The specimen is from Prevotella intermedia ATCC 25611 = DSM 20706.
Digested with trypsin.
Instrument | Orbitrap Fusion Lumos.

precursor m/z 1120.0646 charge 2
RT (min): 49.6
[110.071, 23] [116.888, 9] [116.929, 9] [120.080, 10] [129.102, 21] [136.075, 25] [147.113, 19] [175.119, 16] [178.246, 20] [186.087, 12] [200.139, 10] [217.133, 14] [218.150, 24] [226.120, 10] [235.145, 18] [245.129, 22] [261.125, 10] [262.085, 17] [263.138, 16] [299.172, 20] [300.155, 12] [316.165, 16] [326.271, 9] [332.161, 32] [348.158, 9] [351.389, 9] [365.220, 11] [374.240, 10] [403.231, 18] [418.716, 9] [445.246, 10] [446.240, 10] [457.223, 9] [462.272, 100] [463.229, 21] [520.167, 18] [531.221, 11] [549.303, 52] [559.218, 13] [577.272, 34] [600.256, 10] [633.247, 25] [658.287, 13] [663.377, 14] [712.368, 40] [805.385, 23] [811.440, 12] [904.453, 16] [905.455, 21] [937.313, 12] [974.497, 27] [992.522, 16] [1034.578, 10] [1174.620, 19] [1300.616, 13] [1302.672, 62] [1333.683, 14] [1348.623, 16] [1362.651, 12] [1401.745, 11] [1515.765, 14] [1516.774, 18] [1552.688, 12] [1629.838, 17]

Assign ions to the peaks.
| m/z | ion |
|---|---|
| 147.113 | y1 +K |
| 218.150 | y2 +A |
| 365.220 | y3 +F |
| 462.272 | y4 +P |
| 549.303 | y5 +S |
| 712.368 | y6 +Y |
| 811.440 | y7 +V |
| 974.497 | y8 +Y |
| 1174.620 | y10 +SI |
| 1302.672 | y12 +GA |
| 1401.745 | y13 +V |
| 1515.765 | y14 +N |
| 1629.838 | y15 +N |
| 263.138 | b2 +VY |
| 129.102 | y1-H2O |
| 200.139 | y2-H2O |
| 245.129 | b2-H2O |
| 332.161 | b3-H2O |
| 445.246 | b4-H2O |
| 235.145 | a2 |
| 261.125 | internal-LM(ox) |
| 262.085 | internal-M(ox)N |
| 316.165 | internal-PFA |
| 348.158 | internal-SLM(ox) |
| 120.080 | immonium F |
| 136.075 | immonium Y |
| 1516.774 | y14 isotope |

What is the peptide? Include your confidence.
VYSLM(ox)NNVGASIYVYSPFAK
Conf.: 0.90

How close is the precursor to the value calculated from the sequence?
The theoretical m/z is 1120.0588, which gives an error of +5.2 ppm.

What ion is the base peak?
The ion observed at m/z 462.272 is y4. It represents the last 4 residues (PFAK), charge 1+.